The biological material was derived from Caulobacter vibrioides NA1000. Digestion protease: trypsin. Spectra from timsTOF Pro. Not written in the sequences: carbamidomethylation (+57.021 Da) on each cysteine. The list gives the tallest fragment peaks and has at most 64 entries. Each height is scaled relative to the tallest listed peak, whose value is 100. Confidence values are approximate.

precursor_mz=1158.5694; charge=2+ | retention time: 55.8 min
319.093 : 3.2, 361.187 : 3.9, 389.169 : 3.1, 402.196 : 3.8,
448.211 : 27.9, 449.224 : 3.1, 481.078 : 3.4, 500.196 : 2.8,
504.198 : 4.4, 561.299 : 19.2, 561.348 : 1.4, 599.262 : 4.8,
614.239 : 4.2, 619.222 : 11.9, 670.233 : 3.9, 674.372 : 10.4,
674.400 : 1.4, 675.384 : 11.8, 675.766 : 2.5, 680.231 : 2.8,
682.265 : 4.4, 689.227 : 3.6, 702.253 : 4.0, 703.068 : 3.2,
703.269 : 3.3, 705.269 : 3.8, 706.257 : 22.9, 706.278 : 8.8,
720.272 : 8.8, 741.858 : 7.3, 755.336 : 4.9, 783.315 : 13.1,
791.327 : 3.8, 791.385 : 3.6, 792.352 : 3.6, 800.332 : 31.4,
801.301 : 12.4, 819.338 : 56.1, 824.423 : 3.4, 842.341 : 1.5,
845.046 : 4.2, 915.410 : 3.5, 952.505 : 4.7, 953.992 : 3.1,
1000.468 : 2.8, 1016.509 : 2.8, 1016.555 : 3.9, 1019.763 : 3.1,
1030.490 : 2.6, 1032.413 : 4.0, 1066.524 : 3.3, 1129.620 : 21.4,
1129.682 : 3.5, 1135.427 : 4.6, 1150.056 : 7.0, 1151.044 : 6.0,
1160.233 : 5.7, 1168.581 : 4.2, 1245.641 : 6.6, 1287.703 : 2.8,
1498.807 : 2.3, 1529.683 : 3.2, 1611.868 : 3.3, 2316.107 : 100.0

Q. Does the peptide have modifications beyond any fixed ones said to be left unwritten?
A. Yes, specifically deamidation on N6.

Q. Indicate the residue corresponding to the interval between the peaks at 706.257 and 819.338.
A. The peaks are 113.081 apart, matching leucine or isoleucine (L/I) with residue mass 113.084.

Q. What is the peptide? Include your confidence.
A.
1. DSDVSN[Deamidated]SLPDGVLDNILISDAR (0.95)

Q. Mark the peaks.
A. y3 361.187 | internal SDVS 389.169 | y4 448.211 | b5 504.198 | y5 561.299 | b6 619.222 | y6 674.372 | b7-NH3 689.227 | b7 706.257 | b8 819.338 | y9 1016.555 | y10 1129.620 | p-NH3++ 1150.056 | b15 1529.683

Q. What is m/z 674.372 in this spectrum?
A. The signal at m/z 674.372 corresponds to y6, namely the last 6 residues (LISDAR), charge 1+.

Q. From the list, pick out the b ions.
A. b5, b6, b7, b8 and b15.

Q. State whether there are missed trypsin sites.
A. Count: 0.

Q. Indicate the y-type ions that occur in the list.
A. y3, y4, y5, y6, y9 and y10.